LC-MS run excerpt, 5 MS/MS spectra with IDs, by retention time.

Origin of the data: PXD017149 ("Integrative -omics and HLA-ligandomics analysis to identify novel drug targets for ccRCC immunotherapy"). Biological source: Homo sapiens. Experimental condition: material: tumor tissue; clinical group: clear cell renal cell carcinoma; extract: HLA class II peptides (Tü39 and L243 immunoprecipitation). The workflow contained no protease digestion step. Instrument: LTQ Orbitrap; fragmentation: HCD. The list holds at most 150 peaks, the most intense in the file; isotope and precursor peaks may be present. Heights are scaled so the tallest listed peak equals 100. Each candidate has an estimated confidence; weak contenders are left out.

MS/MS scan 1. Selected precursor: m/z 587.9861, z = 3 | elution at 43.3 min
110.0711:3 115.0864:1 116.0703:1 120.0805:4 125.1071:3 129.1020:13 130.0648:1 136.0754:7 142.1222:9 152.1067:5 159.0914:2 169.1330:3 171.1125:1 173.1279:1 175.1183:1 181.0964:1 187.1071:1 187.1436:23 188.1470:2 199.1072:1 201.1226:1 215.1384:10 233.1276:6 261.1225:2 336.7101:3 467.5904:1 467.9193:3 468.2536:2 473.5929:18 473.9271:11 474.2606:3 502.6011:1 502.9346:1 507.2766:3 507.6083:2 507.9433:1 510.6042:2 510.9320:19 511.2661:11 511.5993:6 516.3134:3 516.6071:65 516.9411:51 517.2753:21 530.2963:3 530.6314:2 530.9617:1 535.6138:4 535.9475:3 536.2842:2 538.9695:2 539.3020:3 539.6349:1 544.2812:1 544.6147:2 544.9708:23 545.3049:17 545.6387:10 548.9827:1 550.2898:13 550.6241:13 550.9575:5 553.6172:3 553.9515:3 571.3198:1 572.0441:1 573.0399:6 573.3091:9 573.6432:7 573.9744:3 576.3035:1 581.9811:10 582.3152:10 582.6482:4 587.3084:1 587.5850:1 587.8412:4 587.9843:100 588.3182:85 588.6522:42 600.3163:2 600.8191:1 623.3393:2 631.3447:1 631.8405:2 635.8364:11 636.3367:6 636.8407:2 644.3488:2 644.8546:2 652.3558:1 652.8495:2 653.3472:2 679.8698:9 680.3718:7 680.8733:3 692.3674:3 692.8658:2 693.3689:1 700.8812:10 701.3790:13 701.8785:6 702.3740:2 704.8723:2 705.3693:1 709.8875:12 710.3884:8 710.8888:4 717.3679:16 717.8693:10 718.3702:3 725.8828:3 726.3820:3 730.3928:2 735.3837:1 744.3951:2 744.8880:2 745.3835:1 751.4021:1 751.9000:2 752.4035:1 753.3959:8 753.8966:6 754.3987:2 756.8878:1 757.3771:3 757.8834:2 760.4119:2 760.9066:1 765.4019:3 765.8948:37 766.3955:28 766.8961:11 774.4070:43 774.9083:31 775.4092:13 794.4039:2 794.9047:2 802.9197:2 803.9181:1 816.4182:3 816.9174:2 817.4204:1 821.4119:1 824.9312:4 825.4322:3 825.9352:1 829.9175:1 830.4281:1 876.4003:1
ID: LTPYAQRMERVLRE [0.99]
Elemental formula: C76H128N24O22S; Precursor error: +0.5 ppm; Share of listed intensity explained: 63%; Organism: Homo sapiens; Residues the ladder does not order: A5-E9, V11-E14
Fragment assignments:
imm(Y) 136.0754
a(2) 187.1436
a(2) isotope 188.1470
b(2) 215.1384
y(5)(2+) 336.7101
y(4) 516.3134
y(12)(3+) 516.6071
y(12)(3+) isotope 516.9411
y(12)(3+) 2nd isotope 517.2753
y(13)(3+) 550.2898
y(13)(3+) isotope 550.6241
y(13)(3+) 2nd isotope 550.9575
prec-18(3+) 581.9811
prec-18(3+) isotope 582.3152
prec-18(3+) 2nd isotope 582.6482
prec(3+) 587.9843
prec(3+) isotope 588.3182
prec(3+) 2nd isotope 588.6522
y(9)-17(2+) 600.3163
y(9)-17(2+) isotope 600.8191
y(10)-17(2+) 635.8364
y(10)-17(2+) isotope 636.3367
y(10)-17(2+) 2nd isotope 636.8407
y(10)(2+) 644.3488
y(10)(2+) isotope 644.8546
y(11)-17(2+) 717.3679
y(11)-17(2+) isotope 717.8693
y(11)-17(2+) 2nd isotope 718.3702
y(11)(2+) 725.8828
y(11)(2+) isotope 726.3820
y(12)-18(2+) 765.4019
y(12)-17(2+) 765.8948
y(12)-17(2+) isotope 766.3955
y(12)-17(2+) 2nd isotope 766.8961
y(12)(2+) 774.4070
y(12)(2+) isotope 774.9083
y(12)(2+) 2nd isotope 775.4092
y(13)-17(2+) 816.4182
y(13)-17(2+) isotope 816.9174
y(13)-17(2+) 2nd isotope 817.4204
y(13)(2+) 824.9312
y(13)(2+) isotope 825.4322
y(13)(2+) 2nd isotope 825.9352

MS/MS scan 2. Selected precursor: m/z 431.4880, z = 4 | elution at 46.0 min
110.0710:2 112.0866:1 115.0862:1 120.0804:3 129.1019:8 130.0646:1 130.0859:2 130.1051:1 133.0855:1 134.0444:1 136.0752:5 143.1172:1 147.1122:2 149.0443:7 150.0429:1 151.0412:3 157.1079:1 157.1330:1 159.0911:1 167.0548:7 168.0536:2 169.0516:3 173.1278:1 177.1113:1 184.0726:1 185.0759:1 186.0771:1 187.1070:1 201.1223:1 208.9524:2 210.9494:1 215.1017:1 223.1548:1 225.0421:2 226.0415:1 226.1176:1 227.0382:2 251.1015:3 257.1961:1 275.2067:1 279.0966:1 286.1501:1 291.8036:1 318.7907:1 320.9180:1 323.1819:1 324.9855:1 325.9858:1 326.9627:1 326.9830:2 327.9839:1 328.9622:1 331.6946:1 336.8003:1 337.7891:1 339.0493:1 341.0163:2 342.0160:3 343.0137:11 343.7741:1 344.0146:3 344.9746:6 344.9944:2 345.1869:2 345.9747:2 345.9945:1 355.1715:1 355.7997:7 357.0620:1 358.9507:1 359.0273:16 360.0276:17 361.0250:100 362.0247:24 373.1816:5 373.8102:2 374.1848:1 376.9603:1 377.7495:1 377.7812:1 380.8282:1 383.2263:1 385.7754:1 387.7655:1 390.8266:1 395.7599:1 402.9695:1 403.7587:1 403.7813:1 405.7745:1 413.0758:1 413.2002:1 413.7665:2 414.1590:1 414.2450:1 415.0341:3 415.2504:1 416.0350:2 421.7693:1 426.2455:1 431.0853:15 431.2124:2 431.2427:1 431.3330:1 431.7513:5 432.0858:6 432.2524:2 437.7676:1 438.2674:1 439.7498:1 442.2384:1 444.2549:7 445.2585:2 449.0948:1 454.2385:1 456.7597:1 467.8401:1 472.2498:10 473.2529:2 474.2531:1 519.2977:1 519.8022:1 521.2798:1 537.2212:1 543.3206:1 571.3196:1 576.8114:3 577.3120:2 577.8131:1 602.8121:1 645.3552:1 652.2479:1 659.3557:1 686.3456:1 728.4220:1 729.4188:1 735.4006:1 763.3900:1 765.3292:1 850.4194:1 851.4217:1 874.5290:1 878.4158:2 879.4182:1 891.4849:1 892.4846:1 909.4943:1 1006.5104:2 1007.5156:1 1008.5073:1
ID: RESVVDYCNRLLKK [0.90]
Elemental formula: C74H127N23O22S; Precursor error: -1.0 ppm; Share of listed intensity explained: 16%; Organism: Homo sapiens; Residues the ladder does not order: R1-E2, C8-L12
Fragment assignments:
imm(R-17) 112.0866
y(1)-18 129.1019
y(1)-17 130.0859
y(1)-18 isotope 130.1051
imm(Y) 136.0752
y(1) 147.1122
y(2)-18 257.1961
y(2) 275.2067
b(2) 286.1501
a(3) 345.1869
b(3)-18 355.1715
b(3) 373.1816
b(3) isotope 374.1848
y(6)-17(2+) 377.7495
y(7)(2+) 437.7676
y(7)(2+) isotope 438.2674
a(4) 444.2549
a(4) isotope 445.2585
b(4)-18 454.2385
b(4) 472.2498
b(4) isotope 473.2529
b(4) 2nd isotope 474.2531
y(8)(2+) 519.2977
y(8)(2+) isotope 519.8022
a(5) 543.3206
b(5) 571.3196
y(9)(2+) 576.8114
y(9)(2+) isotope 577.3120
y(9)(2+) 2nd isotope 577.8131
b(6) 686.3456
y(7) 874.5290

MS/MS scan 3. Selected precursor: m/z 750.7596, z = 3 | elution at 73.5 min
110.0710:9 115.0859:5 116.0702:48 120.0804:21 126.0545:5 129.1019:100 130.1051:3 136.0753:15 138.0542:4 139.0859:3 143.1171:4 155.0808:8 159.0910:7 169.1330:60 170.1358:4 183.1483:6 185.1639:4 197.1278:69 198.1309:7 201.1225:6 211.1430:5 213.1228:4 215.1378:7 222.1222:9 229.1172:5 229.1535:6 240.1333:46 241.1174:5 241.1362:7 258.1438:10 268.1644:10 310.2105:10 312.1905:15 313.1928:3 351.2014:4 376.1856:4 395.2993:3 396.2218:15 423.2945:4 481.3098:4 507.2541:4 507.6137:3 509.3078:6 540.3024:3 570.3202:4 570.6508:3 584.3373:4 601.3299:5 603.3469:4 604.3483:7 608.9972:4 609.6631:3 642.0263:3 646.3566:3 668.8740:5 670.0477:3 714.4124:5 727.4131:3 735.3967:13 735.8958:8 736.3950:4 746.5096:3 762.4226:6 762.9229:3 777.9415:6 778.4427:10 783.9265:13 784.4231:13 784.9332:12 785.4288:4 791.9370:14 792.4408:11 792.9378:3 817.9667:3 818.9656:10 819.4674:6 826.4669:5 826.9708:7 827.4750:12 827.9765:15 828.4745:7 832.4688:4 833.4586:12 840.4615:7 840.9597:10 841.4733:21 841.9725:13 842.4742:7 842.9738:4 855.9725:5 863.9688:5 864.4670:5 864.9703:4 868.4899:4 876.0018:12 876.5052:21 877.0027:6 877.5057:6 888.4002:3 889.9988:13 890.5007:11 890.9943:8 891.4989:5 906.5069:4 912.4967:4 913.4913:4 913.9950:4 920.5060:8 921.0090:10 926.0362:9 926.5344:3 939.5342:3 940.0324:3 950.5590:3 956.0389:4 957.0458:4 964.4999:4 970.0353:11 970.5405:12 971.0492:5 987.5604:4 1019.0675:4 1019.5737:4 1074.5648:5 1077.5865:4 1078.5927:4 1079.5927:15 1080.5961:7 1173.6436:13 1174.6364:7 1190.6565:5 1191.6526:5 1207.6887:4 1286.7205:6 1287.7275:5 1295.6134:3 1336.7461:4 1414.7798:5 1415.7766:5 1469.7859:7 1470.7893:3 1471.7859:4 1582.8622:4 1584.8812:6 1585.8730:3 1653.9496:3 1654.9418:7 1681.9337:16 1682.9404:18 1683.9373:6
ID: KEPGLQIWRVEKFDLVPVP [0.90]
Elemental formula: C107H168N26O27; Precursor error: -0.1 ppm; Share of listed intensity explained: 29%; Residues the ladder does not order: K1-E2, P3-V10, K12-D14
Fragment assignments:
y(1) 116.0702
imm(F) 120.0804
imm(W) 159.0910
y(2)-18 197.1278
y(2)-18 isotope 198.1309
y(2) 215.1378
b(2)-18 240.1333
b(2)-17 241.1174
b(2)-18 isotope 241.1362
b(2) 258.1438
int PGL 268.1644
int LVP 310.2105
y(3) 312.1905
y(3) isotope 313.1928
int FDL 376.1856
int PGLQ 396.2218
int PGLQI 509.3078
b(10)(2+) 604.3483
b(11)(2+) 668.8740
b(14)(2+) 863.9688
b(14)(2+) isotope 864.4670
b(14)(2+) 2nd isotope 864.9703
b(15)(2+) 920.5060
b(15)(2+) isotope 921.0090
y(16)-18(2+) 939.5342
y(16)-18(2+) isotope 940.0324
b(16)(2+) 970.0353
b(16)(2+) isotope 970.5405
b(16)(2+) 2nd isotope 971.0492
b(10)-17 1190.6565
b(10)-17 isotope 1191.6526
b(10) 1207.6887

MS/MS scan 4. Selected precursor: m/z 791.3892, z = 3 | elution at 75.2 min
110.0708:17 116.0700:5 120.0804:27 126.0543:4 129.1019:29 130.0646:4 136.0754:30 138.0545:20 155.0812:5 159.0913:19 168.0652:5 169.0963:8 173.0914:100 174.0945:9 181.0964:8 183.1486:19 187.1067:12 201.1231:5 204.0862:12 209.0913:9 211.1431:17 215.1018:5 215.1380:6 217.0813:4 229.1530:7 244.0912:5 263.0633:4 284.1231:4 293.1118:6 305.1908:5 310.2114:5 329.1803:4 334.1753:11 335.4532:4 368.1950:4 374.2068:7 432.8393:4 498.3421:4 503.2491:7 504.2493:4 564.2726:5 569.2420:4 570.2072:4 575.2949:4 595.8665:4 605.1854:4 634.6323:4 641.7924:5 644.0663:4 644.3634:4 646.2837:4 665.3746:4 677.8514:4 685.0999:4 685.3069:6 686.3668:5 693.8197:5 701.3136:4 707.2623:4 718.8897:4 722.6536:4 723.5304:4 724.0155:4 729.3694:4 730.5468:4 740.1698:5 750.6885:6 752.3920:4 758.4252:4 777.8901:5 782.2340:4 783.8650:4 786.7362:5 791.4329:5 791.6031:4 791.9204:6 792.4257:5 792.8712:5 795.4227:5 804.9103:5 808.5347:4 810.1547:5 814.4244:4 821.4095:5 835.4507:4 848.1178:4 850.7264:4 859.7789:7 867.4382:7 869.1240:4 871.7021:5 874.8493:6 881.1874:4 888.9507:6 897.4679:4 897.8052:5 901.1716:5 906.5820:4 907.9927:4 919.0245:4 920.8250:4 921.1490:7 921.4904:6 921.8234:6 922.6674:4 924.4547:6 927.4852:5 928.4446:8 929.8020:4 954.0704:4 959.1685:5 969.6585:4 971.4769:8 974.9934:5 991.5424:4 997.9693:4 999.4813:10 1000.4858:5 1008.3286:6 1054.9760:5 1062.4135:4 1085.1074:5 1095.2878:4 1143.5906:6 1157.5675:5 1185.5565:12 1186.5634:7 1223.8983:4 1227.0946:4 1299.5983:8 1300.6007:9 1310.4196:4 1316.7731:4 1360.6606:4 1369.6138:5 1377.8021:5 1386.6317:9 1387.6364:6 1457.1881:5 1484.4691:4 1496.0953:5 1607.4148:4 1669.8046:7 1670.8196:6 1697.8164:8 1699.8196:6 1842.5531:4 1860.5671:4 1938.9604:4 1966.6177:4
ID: DVNESRINAWNSPTLPIYEPG [0.90]
Elemental formula: C105H158N28O35; Precursor error: +0.6 ppm; Share of listed intensity explained: 31%; Organism: Homo sapiens; Residues the ladder does not order: D1-V2, N3-R6, I7-N8, P13-L15, P16-E19, P20-G21
Fragment assignments:
imm(Y) 136.0754
y(2)-18 155.0812
imm(W) 159.0913
y(2) 173.0914
y(2) isotope 174.0945
a(2) 187.1067
b(2) 215.1018
y(3)-18 284.1231
int PIY 374.2068
int PIYE 503.2491
int PIYE isotope 504.2493
b(11)-17(2+) 641.7924
b(12)-17(2+) 685.3069
b(12)(2+) 693.8197
b(6) 701.3136
b(14)-18(2+) 783.8650
b(8) 928.4446
b(9) 999.4813
b(9) isotope 1000.4858
a(10) 1157.5675
b(10) 1185.5565
b(10) isotope 1186.5634
b(11) 1299.5983
b(11) isotope 1300.6007
b(12)-17 1369.6138
b(12) 1386.6317
b(12) isotope 1387.6364
b(15) 1697.8164

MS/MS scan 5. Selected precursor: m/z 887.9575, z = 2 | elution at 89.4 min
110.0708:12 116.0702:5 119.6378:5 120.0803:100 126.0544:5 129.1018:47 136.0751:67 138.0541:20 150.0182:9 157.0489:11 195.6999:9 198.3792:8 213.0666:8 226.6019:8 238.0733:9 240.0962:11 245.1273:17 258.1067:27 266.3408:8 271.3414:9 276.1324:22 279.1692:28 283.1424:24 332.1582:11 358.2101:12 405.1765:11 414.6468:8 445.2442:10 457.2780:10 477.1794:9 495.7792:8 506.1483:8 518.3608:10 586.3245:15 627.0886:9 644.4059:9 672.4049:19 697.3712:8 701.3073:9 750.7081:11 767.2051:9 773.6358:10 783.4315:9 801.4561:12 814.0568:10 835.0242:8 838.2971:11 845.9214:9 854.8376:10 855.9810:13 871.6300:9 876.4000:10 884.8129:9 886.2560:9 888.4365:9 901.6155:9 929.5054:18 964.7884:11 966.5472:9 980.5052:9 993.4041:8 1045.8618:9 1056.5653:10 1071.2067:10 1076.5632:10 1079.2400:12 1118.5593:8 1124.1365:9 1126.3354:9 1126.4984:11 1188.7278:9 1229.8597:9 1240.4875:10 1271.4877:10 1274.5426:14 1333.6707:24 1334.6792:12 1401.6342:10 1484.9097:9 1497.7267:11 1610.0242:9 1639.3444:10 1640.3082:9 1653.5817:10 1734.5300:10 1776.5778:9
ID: KSPFLVEQFQEYFL [0.90]
Elemental formula: C87H123N17O23; Precursor error: +1.5 ppm; Share of listed intensity explained: 33%; Organism: Homo sapiens; Residues the ladder does not order: K1-V6, E7-Q8, Q10-E11, F13-L14
Fragment assignments:
imm(F) 120.0803
imm(Y) 136.0751
y(2) 279.1692
int SPF 332.1582
int PFL 358.2101
int EQF 405.1765
int SPFL 445.2442
int PFLV 457.2780
int PFLVE 586.3245
a(6) 644.4059
b(6) 672.4049
b(7)-18 783.4315
b(8) 929.5054
b(9) 1076.5632
b(11) 1333.6707
b(11) isotope 1334.6792